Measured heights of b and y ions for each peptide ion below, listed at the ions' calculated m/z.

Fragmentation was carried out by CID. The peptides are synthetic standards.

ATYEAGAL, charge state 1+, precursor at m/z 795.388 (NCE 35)
331.1976 : 2 "y4"; 460.2402 : 4 "y5"; 465.1980 : 11 "b4"; 536.2351 : 14 "b5";
593.2566 : 14 "b6"; 623.3035 : 6 "y6"; 664.2937 : 100 "b7"

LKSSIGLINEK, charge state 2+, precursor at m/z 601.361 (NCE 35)
242.1863 : 17 "b2"; 276.1554 : 2 "y2"; 329.2183 : 4 "b3"; 390.1983 : 9 "y3";
416.2504 : 3 "b4"; 503.2824 : 8 "y4"; 529.3344 : 16 "b5"; 544.8192 : 15 "y10++";
586.3559 : 3 "b6"; 616.3665 : 4 "y5"; 673.3879 : 37 "y6"; 699.4399 : 7 "b7";
786.4720 : 10 "y7"; 812.5240 : 8 "b8"; 873.5040 : 18 "y8"; 926.5670 : 2 "b9";
960.5360 : 100 "y9"; 1055.6095 : 6 "b10"

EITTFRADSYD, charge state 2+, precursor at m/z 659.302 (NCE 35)
243.1339 : 12 "b2"; 297.1081 : 38 "y2"; 344.1816 : 6 "b3"; 384.1401 : 23 "y3";
410.2216 : 5 "b7++"; 437.1905 : 3 "y7++"; 445.2293 : 4 "b4"; 467.7351 : 1 "b8++";
487.7143 : 7 "y8++"; 499.1671 : 11 "y4"; 511.2511 : 4 "b9++"; 538.2382 : 45 "y9++";
570.2042 : 48 "y5"; 592.7828 : 93 "b10++"; 594.7802 : 5 "y10++"; 726.3053 : 76 "y6";
748.3988 : 22 "b6"; 819.4359 : 18 "b7"; 873.3737 : 51 "y7"; 934.4629 : 49 "b8";
974.4214 : 44 "y8"; 1021.4949 : 43 "b9"; 1075.4691 : 100 "y9"; 1184.5582 : 5 "b10"

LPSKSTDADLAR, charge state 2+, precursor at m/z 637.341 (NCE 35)
211.1441 : 3 "b2"; 246.1561 : 1 "y2"; 298.1761 : 3 "b3"; 359.2401 : 29 "y3";
400.7111 : 1 "b8++"; 426.2711 : 13 "b4"; 474.2671 : 4 "y4"; 488.7565 : 25 "y9++";
513.3031 : 3 "b5"; 514.7666 : 8 "b10++"; 532.2725 : 28 "y10++"; 545.3042 : 39 "y5";
580.7990 : 100 "y11++"; 614.3508 : 3 "b6"; 660.3311 : 11 "y6"; 729.3777 : 20 "b7";
761.3788 : 29 "y7"; 800.4149 : 2 "b8"; 848.4108 : 92 "y8"; 915.4418 : 19 "b9";
976.5058 : 15 "y9"; 1028.5259 : 4 "b10"; 1063.5378 : 27 "y10"; 1099.5630 : 4 "b11";
1160.5906 : 2 "y11"

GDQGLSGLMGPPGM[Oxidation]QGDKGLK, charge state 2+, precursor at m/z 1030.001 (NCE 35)
445.3133 : 21 "y4"; 617.3617 : 7 "y6"; 728.3574 : 21 "b8"; 745.4203 : 7 "y7";
751.3787 : 7 "y15++"; 794.8947 : 21 "y16++"; 851.4368 : 7 "y17++"; 859.3978 : 21 "b9";
871.8954 : 7 "b18++"; 879.9475 : 14 "y18++"; 892.4557 : 7 "y8"; 900.4062 : 14 "b19++";
916.4193 : 29 "b10"; 943.9768 : 100 "y19++"; 949.4772 : 14 "y9"; 956.9482 : 21 "b20++";
1001.4902 : 29 "y20++"; 1013.4720 : 14 "b11"; 1046.5299 : 14 "y10"; 1143.5826 : 79 "y11";
1200.6041 : 100 "y12"; 1314.5817 : 7 "b14"; 1331.6447 : 50 "y13"; 1442.6403 : 7 "b15";
1444.7286 : 14 "y14"; 1501.7501 : 21 "y15"; 1588.7822 : 14 "y16"; 1614.6887 : 29 "b17"

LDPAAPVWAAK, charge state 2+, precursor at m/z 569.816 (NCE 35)
229.1183 : 1 "b2"; 455.7609 : 100 "y9++"; 468.2453 : 4 "b5"; 671.3875 : 4 "y6";
742.4246 : 2 "y7"; 910.5145 : 4 "y9"

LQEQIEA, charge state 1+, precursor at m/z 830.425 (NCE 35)
242.1499 : 4 "b2"; 332.1816 : 2 "y3"; 371.1925 : 11 "b3"; 460.2402 : 4 "y4";
499.2511 : 22 "b4"; 589.2828 : 11 "y5"; 612.3351 : 100 "b5"; 717.3414 : 4 "y6";
741.3777 : 72 "b6"

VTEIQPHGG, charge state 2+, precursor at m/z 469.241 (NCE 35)
201.1234 : 35 "b2"; 248.1192 : 2 "y5++"; 270.1197 : 11 "y3"; 304.6612 : 1 "y6++";
330.1660 : 19 "b3"; 367.1725 : 61 "y4"; 369.1825 : 11 "y7++"; 403.2138 : 7 "b7++";
419.7063 : 30 "y8++"; 431.7245 : 4 "b8++"; 443.2500 : 55 "b4"; 495.2310 : 40 "y5";
571.3086 : 36 "b5"; 608.3151 : 46 "y6"; 668.3614 : 3 "b6"; 737.3577 : 100 "y7";
838.4053 : 14 "y8"

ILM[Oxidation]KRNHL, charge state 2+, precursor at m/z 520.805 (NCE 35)
227.1754 : 7 "b2"; 269.1608 : 4 "y2"; 334.2036 : 6 "y5++"; 374.2108 : 4 "b3";
383.2037 : 2 "y3"; 407.7213 : 26 "y6++"; 455.2580 : 85 "b7++"; 464.2633 : 100 "y7++";
502.3058 : 13 "b4"; 539.3049 : 6 "y4"; 658.4069 : 4 "b5"; 667.3998 : 9 "y5";
814.4352 : 6 "y6"

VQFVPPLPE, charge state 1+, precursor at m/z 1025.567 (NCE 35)
455.2500 : 1 "y4"; 552.3028 : 100 "y5"; 651.3712 : 8 "y6"; 781.4607 : 42 "b7";
798.4396 : 2 "y7"

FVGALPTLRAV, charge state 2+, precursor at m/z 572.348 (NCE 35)
247.1441 : 7 "b2"; 304.1656 : 3 "b3"; 328.7081 : 2 "y6++"; 345.2245 : 3 "y3";
375.2027 : 11 "b4"; 449.2794 : 2 "y9++"; 458.3085 : 2 "y4"; 478.2898 : 4 "b9++";
488.2867 : 56 "b5"; 498.8137 : 1 "y10++"; 513.8083 : 15 "b10++"; 559.3562 : 1 "y5";
656.4090 : 100 "y6"; 769.4930 : 19 "y7"; 799.4713 : 2 "b8"; 840.5302 : 2 "y8";
897.5516 : 33 "y9"; 955.5724 : 2 "b9"